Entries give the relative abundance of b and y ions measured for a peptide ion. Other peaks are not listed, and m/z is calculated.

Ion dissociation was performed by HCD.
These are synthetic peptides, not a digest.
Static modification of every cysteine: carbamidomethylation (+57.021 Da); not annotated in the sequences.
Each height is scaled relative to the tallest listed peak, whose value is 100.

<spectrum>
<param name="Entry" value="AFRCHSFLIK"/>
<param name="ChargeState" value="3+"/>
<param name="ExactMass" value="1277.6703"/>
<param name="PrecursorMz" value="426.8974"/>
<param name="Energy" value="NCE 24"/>
<mz>510.248 453.706 147.113 380.171 607.381 336.655 604.324 566.790 520.349 260.197 530.790 1019.488 672.303 373.281 906.404 535.245 759.336 452.739 375.214 372.724 219.113 744.440 304.194 904.471 268.126</mz>
<rel>100 66 36 32 26 23 16 15 14 12 12 9 7 7 4 2 2 2 2 2 2 1 1 1 1</rel>
<assignment>"b8 2+" "b7 2+" "y1" "b6 2+" "y5" "b5 2+" "y9 2+" "b9 2+" "y4" "y2" "y8 2+" "b8" "b5" "y3" "b7" "b4" "b6" "y7 2+" "b3" "y6 2+" "b2" "y6" "y5 2+" "y7" "b4 2+"</assignment>
</spectrum>

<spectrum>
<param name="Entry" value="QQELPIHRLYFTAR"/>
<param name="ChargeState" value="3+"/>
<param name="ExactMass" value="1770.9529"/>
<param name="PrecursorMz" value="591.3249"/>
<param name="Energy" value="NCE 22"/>
<mz>637.362 758.425 693.904 257.124 822.454 532.293 463.764 175.119 588.835 499.251 386.167 657.336 494.272 799.428</mz>
<rel>100 47 17 10 8 8 5 5 4 3 3 2 2 1</rel>
<assignment>"y10 2+" "y12 2+" "y11 2+" "b2" "y13 2+" "y8 2+" "y7 2+" "y1" "y9 2+" "b4" "b3" "y5" "y4" "b13 2+"</assignment>
</spectrum>

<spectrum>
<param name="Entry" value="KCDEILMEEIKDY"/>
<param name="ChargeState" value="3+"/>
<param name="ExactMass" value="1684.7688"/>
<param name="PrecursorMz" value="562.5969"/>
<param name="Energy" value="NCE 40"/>
<mz>646.286 425.203 182.081 533.202 759.371 538.287 404.160 796.372 289.133 667.330 297.108 927.413 890.411 631.294 267.105</mz>
<rel>100 83 60 46 44 22 19 13 12 12 10 7 7 4 1</rel>
<assignment>"b5" "y3" "y1" "b4" "b6" "y4" "b3" "y6" "b2" "y5" "y2" "y7" "b7" "b10 2+" "b4 2+"</assignment>
</spectrum>

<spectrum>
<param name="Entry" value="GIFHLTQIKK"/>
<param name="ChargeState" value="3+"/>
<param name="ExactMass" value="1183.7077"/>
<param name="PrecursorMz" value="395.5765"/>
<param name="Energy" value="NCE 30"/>
<mz>147.113 434.274 507.808 730.482 617.398 275.208 171.113 388.292 399.219 516.350 455.240 365.745 568.324 564.350 867.541 669.372</mz>
<rel>100 98 92 83 41 37 23 22 11 8 4 4 3 3 3 3</rel>
<assignment>"y1" "y7 2+" "y8 2+" "y6" "y5" "y2" "b2" "y3" "b7 2+" "y4" "b4" "y6 2+" "b5" "y9 2+" "y7" "b6"</assignment>
</spectrum>

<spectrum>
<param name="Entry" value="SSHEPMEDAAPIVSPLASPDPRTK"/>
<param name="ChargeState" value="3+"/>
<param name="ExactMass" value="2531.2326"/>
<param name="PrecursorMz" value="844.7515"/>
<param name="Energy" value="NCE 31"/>
<mz>501.314 1055.410 1081.600 1168.632 441.173 576.735 541.304 800.426 871.463 1265.547 1046.541 528.209 713.394 1477.837 984.373 312.130 584.820 1267.700 492.690 739.422 1364.615 1451.647 984.547 147.113 633.277 1619.911 669.266 457.171 1111.062 400.717 726.327</mz>
<rel>100 51 43 28 24 24 17 16 14 12 12 12 11 10 9 9 9 9 9 8 6 6 5 4 3 3 3 3 3 3 3</rel>
<assignment>"y4" "b10" "y10" "y11" "b4" "b11 2+" "y10 2+" "y7" "y8" "b12" "y20 2+" "b10 2+" "y6" "y14" "b9" "b3" "y11 2+" "y12" "b9 2+" "y14 2+" "b13" "b14" "y9" "y1" "b12 2+" "y16" "b6" "b8 2+" "y21 2+" "y7 2+" "b14 2+"</assignment>
</spectrum>

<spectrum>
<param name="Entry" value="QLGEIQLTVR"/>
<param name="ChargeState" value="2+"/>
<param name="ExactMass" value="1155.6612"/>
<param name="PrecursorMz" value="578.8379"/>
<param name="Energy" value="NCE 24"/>
<mz>915.526 616.378 729.462 488.319 375.235 242.150 274.187 175.119 428.214 365.235 541.298 1028.610 858.504 458.267 299.171 669.357 308.692</mz>
<rel>100 77 61 39 33 33 11 11 9 9 7 6 6 5 3 2 1</rel>
<assignment>"y8" "y5" "y6" "y4" "y3" "b2" "y2" "y1" "b4" "y6 2+" "b5" "y9" "y7" "y8 2+" "b3" "b6" "y5 2+"</assignment>
</spectrum>

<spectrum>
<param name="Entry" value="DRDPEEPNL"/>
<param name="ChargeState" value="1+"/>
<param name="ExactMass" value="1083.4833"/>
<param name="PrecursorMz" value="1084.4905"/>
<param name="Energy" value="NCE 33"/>
<mz>387.162 742.300 969.464 343.198 613.258 272.135 698.336 246.145 953.396 472.240 839.353 813.362</mz>
<rel>100 65 55 40 25 17 9 6 6 4 2 2</rel>
<assignment>"b3" "b6" "y8" "y3" "b5" "b2" "y6" "y2" "b8" "y4" "b7" "y7"</assignment>
</spectrum>

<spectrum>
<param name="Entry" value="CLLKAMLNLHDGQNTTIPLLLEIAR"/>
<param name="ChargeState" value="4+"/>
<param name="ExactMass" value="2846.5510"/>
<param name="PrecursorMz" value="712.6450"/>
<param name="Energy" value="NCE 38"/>
<mz>924.588 714.451 601.367 274.122 462.797 488.283 747.881 827.535 175.119 387.206 804.903 359.240 717.379 586.338 683.852 830.447 830.463 1057.590 655.341 246.156 944.506 1194.649 515.301 1037.672 597.828</mz>
<rel>100 39 29 29 19 17 16 15 14 14 13 9 6 6 5 5 5 4 4 4 3 3 3 3 2</rel>
<assignment>"y8" "y6" "y5" "b2" "y8 2+" "y4" "b13 2+" "y7" "y1" "b3" "b14 2+" "y3" "b6" "b5" "b12 2+" "b22 3+" "b7" "b9" "b11 2+" "y2" "b8" "b10" "b4" "y9" "b10 2+"</assignment>
</spectrum>

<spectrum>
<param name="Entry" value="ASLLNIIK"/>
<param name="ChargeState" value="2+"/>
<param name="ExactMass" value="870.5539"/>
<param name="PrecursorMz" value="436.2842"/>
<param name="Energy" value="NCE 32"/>
<mz>600.408 487.324 260.197 713.492 159.076 147.113 800.524 373.281 272.160 357.250 499.287 612.372 300.708 244.166 385.245</mz>
<rel>100 59 57 39 36 27 21 19 6 5 3 2 2 1 1</rel>
<assignment>"y5" "y4" "y2" "y6" "b2" "y1" "y7" "y3" "b3" "y6 2+" "b5" "b6" "y5 2+" "y4 2+" "b4"</assignment>
</spectrum>

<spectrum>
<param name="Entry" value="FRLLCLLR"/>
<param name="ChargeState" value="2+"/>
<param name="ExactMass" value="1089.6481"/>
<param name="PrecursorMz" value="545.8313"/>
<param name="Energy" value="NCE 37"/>
<mz>175.119 787.486 803.460 674.402 690.376 561.318 916.544 304.177 530.345 345.691 472.297 288.203 401.287</mz>
<rel>100 82 50 49 35 33 27 19 15 12 11 8 5</rel>
<assignment>"y1" "y6" "b6" "y5" "b5" "y4" "b7" "b2" "b4" "b5 2+" "y7 2+" "y2" "y3"</assignment>
</spectrum>

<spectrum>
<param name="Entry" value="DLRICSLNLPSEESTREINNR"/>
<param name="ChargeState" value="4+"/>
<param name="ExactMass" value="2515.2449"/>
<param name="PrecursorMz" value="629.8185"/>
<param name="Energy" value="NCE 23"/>
<mz>716.345 477.899 543.292 486.750 829.908 972.493 772.887 667.818 515.594 745.366 1085.577 858.450 429.729 624.302 373.187 559.781 229.118 591.303 175.119</mz>
<rel>100 28 21 16 15 12 6 6 4 4 4 4 3 2 2 1 1 1 1</rel>
<assignment>"y12 2+" "y12 3+" "b9 2+" "b8 2+" "y14 2+" "b8" "y13 2+" "y11 2+" "y13 3+" "b6" "b9" "b7" "b7 2+" "y10 2+" "b6 2+" "y9 2+" "b2" "y15 3+" "y1"</assignment>
</spectrum>

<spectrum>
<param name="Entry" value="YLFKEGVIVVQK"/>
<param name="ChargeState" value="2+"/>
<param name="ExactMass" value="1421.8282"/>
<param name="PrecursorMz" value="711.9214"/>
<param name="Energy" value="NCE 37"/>
<mz>277.155 147.113 275.171 374.240 837.451 950.535 871.525 473.308 742.482 681.361 1146.688 999.620 424.223 1049.603 586.392 500.314 738.382 552.318</mz>
<rel>100 60 60 56 54 51 47 42 39 28 24 23 18 15 15 14 9 7</rel>
<assignment>"b2" "y1" "y2" "y3" "b7" "b8" "y8" "y4" "y7" "b5" "y10" "y9" "b3" "b9" "y5" "y9 2+" "b6" "b4"</assignment>
</spectrum>

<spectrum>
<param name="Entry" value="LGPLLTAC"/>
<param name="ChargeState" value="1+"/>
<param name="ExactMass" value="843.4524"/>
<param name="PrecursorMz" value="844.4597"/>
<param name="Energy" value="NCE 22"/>
<mz>494.334 666.419 595.381 674.354 381.250</mz>
<rel>100 82 58 30 21</rel>
<assignment>"b5" "b7" "b6" "y6" "b4"</assignment>
</spectrum>